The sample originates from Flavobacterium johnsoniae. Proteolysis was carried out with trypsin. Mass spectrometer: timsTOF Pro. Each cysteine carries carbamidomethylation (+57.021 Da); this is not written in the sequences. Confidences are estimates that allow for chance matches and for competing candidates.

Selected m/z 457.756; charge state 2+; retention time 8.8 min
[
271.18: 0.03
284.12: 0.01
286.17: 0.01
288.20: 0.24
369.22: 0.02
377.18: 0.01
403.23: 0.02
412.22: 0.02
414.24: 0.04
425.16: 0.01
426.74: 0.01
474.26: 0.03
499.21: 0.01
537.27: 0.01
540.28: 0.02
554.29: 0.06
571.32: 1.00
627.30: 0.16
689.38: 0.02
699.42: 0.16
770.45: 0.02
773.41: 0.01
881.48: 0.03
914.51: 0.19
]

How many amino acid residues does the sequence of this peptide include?
9 residues.

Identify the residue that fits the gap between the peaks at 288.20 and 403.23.
Spacing 115.03 -> aspartate (D), residue mass 115.03.

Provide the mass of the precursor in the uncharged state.
By the relation M = (m/z − 1.00728) × 2, M is 913.497 Da.

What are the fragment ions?
571.32 y5; 288.20 y2; 699.42 y6; 627.30 b7; 554.29 y5-NH3; 414.24 y8++; 271.18 y2-NH3; 474.26 y4; 412.22 KPAD internal; 770.45 y7; 403.23 y3; 284.12 PAD internal; 286.17 y5++

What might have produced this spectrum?
SGAKPADIR
Confidence: 0.99

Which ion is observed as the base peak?
The ion y5 accounts for m/z 571.32: the last 5 residues (PADIR), charge 1+.

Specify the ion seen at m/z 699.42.
You are looking at y6 at m/z 699.42, which corresponds to the last 6 residues (KPADIR), charge 1+.

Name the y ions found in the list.
y2, y3, y4, y5, y6, y7 and y8.